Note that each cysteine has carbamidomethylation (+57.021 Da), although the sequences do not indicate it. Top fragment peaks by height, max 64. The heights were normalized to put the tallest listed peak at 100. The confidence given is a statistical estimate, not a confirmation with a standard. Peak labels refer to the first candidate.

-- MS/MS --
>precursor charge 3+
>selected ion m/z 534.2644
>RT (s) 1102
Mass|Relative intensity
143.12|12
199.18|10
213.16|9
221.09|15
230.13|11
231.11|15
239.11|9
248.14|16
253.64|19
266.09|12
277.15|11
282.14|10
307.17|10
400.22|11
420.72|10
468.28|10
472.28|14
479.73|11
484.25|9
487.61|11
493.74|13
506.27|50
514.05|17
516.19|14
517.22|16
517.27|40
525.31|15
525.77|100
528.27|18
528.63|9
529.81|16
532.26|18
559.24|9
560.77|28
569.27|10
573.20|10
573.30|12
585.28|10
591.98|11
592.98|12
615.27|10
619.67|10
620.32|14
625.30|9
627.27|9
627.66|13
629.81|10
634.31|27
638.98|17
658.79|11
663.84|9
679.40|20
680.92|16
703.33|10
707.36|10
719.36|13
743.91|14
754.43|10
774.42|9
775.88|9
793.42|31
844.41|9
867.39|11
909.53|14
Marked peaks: 506.27 y4+, 253.64 y4++, 620.32 y5+ +N, 560.77 y8++ +K(+114.04)EE, 634.31 y9++ +F, 719.36 y11++ +GL, 221.09 b2+ +YG, 625.30 y9-H2O++, 528.27 p-H2O+++
First choice: YGLFK(+114.04)EENPYAR 99%
Monoisotopic mass: 1599.7682 Da
Precursor error: +2.0 ppm
Matched intensity: 20%
Cleavages seen: 6 of 11
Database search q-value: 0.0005
Protein: Pituitary tumor-transforming gene 1 protein-interacting protein (PTTG1IP, P53801)
Species: Homo sapiens
Residues the ladder does not order: K5-E7, P9-R12

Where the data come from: The sample under study is from Homo sapiens. Recorded for this sample: treatment: vehicle (DMSO). The proteins had been digested by trypsin. Instrument: Orbitrap Fusion Lumos, HCD.